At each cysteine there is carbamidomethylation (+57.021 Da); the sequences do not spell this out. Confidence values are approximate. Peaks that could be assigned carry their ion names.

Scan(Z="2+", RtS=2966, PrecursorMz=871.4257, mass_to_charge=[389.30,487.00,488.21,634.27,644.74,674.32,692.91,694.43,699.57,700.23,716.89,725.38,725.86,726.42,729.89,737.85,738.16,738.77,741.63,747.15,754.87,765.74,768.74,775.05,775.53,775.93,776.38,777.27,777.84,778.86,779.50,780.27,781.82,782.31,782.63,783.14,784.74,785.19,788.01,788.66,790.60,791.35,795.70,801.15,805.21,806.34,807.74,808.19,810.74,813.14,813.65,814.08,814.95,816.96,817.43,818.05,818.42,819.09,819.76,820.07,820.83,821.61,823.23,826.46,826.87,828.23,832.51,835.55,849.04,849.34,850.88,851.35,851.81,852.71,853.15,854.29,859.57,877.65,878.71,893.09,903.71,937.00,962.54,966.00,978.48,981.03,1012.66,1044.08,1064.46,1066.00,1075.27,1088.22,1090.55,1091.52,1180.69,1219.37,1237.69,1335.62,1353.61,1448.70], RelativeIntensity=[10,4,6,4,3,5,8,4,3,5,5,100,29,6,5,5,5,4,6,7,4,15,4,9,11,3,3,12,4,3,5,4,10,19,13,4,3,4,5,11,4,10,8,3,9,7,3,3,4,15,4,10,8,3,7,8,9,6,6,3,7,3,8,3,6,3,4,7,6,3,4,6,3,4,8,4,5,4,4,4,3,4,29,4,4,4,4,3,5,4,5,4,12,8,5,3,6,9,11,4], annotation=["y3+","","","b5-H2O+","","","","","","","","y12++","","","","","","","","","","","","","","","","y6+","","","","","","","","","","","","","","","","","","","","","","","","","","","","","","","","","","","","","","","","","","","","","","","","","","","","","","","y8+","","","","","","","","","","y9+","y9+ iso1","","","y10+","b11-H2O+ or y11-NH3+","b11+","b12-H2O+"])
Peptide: EYPDFQGQQFILEK
Chance of being right: 0.90
Also possible: none
Molecular formula: C81H116N18O25; Theoretical neutral mass: 1740.8359 Da; Intensity explained: 28%; Backbone bonds with an ion: 6 of 13; Source protein: Beta-crystallin A2 (Cryba2, Q9JJV1); Taxon: Mus musculus; Observed mass: 1740.837 Da; Specificity: one end was not made by the enzyme

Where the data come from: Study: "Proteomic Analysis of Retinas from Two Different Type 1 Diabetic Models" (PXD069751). Species of origin: Mus musculus. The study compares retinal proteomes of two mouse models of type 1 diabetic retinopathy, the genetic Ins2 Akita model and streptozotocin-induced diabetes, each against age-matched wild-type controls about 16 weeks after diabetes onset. Sample details: material: retina. Protease used: trypsin. Which instrument and fragmentation? Orbitrap Eclipse and CID. Fragment tolerance: 0.5 m/z.